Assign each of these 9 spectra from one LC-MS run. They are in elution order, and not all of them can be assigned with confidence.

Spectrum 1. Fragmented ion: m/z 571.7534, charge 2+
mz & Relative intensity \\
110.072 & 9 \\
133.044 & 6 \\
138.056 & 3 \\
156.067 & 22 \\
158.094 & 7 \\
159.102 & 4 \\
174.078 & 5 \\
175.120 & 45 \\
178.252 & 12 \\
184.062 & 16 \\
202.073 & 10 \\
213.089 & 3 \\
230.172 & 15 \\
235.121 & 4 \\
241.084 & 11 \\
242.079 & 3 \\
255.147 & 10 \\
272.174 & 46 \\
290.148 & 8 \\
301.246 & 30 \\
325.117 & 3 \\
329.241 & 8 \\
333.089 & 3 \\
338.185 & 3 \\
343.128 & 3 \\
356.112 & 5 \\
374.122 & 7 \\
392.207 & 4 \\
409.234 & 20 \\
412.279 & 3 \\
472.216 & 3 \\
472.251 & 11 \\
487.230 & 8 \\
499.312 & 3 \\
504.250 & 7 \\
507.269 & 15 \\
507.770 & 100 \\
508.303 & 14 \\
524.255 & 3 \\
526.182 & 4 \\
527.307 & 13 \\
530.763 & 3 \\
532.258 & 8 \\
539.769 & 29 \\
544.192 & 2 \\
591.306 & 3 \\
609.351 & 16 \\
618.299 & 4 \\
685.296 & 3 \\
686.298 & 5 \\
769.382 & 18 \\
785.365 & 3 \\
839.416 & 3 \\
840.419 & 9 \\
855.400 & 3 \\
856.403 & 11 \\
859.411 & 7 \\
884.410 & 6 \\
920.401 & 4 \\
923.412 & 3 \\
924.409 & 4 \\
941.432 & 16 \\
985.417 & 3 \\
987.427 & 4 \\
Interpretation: none found
Neutral mass: 1141.492 Da

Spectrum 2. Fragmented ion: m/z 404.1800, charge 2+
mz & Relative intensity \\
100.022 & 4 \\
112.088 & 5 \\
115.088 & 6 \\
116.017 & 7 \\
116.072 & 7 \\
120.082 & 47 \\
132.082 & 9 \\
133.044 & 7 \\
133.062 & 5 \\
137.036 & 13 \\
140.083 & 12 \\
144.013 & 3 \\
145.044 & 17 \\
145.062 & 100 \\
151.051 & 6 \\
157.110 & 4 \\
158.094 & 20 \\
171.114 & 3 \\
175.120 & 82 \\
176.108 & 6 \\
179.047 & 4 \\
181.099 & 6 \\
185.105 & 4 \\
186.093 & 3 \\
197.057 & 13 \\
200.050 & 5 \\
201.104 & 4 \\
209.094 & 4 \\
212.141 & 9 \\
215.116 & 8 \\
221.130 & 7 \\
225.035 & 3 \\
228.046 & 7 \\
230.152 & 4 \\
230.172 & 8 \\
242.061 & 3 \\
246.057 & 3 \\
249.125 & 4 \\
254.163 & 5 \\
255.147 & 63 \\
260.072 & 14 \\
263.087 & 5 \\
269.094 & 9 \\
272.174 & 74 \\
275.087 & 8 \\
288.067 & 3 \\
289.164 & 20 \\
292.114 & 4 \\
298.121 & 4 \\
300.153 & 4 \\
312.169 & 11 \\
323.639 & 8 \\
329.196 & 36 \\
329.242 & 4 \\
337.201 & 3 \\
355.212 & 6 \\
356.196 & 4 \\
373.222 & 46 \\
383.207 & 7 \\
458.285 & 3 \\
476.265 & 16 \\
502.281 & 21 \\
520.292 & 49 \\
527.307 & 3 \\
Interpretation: unidentified
Neutral mass: 806.345 Da

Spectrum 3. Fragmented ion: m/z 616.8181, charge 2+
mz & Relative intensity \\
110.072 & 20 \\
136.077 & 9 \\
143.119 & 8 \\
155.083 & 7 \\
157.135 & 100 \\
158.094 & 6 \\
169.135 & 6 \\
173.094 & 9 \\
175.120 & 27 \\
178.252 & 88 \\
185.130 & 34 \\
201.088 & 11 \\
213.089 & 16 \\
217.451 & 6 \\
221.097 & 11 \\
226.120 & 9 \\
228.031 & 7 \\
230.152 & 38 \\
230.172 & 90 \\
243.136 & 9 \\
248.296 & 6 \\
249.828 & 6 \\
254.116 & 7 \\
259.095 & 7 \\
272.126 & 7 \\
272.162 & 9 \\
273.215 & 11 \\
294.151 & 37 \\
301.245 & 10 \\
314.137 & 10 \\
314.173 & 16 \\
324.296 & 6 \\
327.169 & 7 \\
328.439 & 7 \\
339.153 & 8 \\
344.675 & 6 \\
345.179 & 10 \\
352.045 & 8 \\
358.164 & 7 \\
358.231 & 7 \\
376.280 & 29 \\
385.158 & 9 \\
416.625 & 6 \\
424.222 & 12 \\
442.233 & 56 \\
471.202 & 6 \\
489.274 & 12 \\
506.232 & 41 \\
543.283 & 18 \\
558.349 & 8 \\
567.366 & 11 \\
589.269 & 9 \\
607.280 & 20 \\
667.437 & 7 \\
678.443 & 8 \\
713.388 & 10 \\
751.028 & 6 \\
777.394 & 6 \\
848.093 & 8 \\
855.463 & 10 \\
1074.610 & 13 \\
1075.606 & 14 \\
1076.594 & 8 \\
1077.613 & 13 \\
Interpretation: unknown
Neutral mass: 1231.622 Da

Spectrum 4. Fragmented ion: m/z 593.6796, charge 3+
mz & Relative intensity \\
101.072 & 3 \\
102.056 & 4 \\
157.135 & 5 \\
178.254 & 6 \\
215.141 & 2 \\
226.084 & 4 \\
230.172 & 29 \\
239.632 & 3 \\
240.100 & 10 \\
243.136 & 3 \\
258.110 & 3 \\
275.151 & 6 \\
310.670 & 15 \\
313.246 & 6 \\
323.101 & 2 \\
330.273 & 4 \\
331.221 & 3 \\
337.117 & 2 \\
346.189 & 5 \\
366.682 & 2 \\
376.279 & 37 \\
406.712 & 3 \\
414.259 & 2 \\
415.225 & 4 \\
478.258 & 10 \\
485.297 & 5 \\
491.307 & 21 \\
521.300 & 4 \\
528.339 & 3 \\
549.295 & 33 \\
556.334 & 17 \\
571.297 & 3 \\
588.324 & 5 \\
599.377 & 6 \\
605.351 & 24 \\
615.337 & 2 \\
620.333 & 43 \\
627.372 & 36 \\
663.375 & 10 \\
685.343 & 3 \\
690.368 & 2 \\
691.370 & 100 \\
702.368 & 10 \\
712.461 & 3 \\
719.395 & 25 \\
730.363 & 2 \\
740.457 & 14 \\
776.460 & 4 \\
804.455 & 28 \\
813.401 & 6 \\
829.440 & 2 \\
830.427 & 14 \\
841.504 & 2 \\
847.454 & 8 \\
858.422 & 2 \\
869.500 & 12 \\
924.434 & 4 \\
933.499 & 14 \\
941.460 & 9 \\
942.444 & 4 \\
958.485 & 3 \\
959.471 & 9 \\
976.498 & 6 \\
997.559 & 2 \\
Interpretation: unknown
Neutral mass: 1778.017 Da

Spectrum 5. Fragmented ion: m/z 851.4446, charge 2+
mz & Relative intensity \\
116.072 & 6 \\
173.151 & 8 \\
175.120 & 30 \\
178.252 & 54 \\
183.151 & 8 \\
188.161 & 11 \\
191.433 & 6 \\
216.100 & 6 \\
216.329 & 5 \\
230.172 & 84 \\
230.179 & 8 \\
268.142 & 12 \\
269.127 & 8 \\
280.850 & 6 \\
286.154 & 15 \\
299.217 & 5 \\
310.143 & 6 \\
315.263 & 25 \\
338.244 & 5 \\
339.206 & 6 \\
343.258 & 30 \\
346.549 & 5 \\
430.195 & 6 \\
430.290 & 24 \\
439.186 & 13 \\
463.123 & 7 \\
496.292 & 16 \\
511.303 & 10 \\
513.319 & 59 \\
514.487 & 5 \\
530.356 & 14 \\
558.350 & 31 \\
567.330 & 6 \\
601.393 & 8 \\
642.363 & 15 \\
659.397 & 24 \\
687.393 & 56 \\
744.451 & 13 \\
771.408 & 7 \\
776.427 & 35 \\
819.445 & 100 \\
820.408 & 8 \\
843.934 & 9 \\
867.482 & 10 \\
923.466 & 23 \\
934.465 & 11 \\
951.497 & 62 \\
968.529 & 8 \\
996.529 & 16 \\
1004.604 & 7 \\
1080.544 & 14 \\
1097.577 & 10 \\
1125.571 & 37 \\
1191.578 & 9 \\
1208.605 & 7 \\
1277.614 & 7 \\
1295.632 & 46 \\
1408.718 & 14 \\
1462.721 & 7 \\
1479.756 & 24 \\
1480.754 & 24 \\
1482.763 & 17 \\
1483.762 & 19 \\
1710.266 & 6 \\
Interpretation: [+229.1629]-LSQEPM[+15.9949]EEPIQR
Confidence: near certain, 98%
Modified residues: a TMT 6/10/11-plex tag on the N-terminus and oxidation on M6; Calculated monoisotopic mass: 1700.8606 Da; Mass error: +8.2 ppm; Cleavages seen: 8 of 11; Neutral mass: 1700.875 Da; Order not shown by the fragments: P5-M6, P9-Q11
Peak labels: 175.120 (y1); 230.172 (intact tag); 286.154 (y2-NH3); 315.263 (a1); 339.206 (internal-PIQ); 343.258 (b1); 430.290 (b2); 496.292 (y4-NH3); 513.319 (y4); 530.356 (a3); 558.350 (b3); 642.363 (y5); 659.397 (a4); 687.393 (b4); 771.408 (y6); 819.445 (prec-CH4SO++); 867.482 (b6-CH4SO); 951.497 (y8-CH4SO); 996.529 (b7-CH4SO); 1080.544 (y9-CH4SO); 1125.571 (b8-CH4SO); 1208.605 (y10-CH4SO); 1295.632 (y11-CH4SO)

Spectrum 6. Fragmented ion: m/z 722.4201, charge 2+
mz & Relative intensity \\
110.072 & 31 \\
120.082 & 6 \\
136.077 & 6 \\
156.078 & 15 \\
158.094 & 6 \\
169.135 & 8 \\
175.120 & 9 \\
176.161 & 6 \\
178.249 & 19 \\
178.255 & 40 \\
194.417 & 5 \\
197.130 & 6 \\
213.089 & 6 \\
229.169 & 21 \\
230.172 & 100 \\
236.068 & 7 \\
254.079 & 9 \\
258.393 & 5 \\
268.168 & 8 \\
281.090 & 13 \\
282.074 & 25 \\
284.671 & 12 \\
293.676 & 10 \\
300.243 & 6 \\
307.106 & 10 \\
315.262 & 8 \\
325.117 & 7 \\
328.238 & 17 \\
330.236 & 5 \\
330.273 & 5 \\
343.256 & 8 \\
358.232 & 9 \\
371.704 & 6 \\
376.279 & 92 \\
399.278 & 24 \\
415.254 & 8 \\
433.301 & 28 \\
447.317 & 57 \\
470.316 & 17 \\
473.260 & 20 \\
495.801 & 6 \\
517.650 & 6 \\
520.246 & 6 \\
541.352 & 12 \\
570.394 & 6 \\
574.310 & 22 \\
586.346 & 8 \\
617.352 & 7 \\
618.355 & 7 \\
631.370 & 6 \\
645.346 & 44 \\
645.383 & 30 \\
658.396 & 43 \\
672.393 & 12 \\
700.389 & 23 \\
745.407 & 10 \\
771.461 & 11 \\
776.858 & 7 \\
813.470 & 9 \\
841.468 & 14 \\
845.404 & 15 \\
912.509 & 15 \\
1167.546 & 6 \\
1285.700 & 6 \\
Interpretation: [+229.1629]-IENNVPDGK[+229.1629]
Confidence: likely, 75%
Neutral mass: 1442.826 Da
Peak labels: 230.172 (intact tag); 315.262 (a1); 343.256 (b1); 376.279 (y1); 433.301 (y2); 586.346 (b3); 645.383 (y4); 672.393 (a4); 700.389 (b4); 841.468 (y6-NH3)

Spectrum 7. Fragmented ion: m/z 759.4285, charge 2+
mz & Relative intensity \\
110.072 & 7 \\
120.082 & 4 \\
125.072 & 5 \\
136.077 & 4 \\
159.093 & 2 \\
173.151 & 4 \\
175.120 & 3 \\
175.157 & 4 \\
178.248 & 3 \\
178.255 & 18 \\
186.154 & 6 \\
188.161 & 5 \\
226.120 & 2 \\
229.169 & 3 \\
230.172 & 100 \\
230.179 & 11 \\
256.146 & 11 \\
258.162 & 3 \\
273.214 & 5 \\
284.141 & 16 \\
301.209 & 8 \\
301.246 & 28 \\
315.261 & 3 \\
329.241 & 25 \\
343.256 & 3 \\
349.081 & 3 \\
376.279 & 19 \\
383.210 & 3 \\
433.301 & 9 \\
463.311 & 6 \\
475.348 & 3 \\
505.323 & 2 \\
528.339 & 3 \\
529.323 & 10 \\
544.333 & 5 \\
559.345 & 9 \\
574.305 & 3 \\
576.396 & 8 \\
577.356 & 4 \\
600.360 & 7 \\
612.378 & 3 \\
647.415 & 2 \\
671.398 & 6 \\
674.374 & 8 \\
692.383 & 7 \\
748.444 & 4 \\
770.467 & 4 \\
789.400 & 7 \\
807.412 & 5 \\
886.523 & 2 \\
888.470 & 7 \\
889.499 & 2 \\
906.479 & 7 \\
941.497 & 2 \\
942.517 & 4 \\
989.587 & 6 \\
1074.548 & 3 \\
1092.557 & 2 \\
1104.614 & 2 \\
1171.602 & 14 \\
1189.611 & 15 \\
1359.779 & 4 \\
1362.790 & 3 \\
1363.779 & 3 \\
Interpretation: no reliable match
Neutral mass: 1516.842 Da

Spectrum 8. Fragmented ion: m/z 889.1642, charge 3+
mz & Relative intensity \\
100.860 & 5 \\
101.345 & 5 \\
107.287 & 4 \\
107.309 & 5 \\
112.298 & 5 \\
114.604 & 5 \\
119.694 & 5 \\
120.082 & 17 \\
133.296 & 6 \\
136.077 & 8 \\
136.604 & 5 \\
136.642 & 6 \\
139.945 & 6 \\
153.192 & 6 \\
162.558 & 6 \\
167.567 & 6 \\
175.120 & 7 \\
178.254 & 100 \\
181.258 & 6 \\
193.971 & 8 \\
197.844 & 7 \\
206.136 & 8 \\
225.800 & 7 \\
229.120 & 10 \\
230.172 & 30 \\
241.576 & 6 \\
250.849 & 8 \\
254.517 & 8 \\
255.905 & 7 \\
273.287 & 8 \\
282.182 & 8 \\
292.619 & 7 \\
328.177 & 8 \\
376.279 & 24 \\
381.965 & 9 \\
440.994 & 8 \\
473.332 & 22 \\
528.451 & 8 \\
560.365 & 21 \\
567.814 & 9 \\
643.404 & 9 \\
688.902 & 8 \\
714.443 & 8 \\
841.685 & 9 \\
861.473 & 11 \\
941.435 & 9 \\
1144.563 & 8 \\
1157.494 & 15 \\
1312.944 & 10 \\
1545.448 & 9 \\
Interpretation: no reliable match
Neutral mass: 2664.471 Da

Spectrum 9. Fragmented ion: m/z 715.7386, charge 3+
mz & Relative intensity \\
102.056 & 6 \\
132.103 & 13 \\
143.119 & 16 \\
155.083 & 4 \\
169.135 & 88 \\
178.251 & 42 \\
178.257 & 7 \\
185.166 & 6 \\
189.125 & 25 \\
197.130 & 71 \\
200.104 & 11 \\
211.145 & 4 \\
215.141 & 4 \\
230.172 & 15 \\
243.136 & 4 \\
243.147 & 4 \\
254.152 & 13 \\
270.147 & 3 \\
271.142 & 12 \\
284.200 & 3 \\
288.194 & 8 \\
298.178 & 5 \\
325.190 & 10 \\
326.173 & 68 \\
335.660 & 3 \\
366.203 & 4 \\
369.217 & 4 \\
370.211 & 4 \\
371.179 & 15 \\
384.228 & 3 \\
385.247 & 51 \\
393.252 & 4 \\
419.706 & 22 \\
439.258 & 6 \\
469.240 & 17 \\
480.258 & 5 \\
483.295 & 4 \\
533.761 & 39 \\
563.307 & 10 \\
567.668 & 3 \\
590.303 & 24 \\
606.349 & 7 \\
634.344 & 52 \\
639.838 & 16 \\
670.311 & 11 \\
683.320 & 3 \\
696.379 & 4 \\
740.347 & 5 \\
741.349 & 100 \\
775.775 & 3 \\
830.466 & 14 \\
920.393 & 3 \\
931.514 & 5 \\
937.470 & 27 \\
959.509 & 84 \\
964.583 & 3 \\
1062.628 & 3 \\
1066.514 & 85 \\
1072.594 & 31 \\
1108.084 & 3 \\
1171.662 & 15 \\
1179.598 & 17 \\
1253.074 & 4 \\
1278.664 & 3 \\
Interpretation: no confident match
Neutral mass: 2144.194 Da

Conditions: Sample source (organism): Desulfitobacterium hafniense DCB-2. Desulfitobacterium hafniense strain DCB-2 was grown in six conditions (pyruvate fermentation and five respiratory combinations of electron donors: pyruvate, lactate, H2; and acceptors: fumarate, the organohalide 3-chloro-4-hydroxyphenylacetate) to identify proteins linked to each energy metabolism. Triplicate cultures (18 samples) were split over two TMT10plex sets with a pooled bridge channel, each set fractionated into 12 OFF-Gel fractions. Experimental condition: strain: DCB-2; material: cells; extract: OFF-Gel peptide fraction; fraction: 01. Protease for the digest: trypsin. For these measurements the instrument was Orbitrap Fusion Lumos and fragmentation was done by HCD.